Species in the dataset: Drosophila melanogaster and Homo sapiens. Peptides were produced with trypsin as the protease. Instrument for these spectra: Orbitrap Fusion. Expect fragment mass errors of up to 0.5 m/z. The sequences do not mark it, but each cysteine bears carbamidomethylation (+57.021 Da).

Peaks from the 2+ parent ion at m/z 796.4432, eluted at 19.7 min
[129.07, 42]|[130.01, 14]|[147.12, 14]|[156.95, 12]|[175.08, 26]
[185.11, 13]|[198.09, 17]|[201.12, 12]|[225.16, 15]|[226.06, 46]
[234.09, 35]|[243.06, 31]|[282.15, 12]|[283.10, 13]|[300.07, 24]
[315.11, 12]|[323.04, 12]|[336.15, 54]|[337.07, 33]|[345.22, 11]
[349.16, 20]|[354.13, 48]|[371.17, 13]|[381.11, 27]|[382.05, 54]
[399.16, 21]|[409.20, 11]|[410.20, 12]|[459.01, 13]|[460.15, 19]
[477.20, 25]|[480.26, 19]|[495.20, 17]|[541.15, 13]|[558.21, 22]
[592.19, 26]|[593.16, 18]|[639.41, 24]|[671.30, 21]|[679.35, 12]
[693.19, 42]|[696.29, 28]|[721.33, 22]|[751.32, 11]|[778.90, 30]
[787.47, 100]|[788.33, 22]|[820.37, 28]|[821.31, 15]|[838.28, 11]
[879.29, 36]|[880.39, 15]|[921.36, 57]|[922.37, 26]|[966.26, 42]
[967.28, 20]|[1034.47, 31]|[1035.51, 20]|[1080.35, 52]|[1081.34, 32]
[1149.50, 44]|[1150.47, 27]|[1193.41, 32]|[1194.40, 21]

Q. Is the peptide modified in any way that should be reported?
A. No, none.

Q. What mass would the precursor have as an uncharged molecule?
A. 1590.872 Da = 2 × (m/z − 1.00728).

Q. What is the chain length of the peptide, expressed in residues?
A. Number of residues: 14.

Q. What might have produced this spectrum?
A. LSNKDITVQIAYAR, probability 99%

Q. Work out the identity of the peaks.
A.
m/z 175.08: y1
m/z 409.20: y3
m/z 480.26: y4
m/z 721.33: y6
m/z 820.37: y7
m/z 921.36: y8
m/z 1034.47: y9
m/z 1149.50: y10
m/z 639.41: y11(2+)
m/z 696.29: y12(2+)
m/z 201.12: b2
m/z 315.11: b3
m/z 558.21: b5
m/z 671.30: b6
m/z 592.19: b11(2+)
m/z 156.95: y1-18
m/z 541.15: b5-17
m/z 787.47: parent-18(2+)
m/z 821.31: y7 13C
m/z 922.37: y8 13C
m/z 1035.51: y9 13C
m/z 1150.47: y10 13C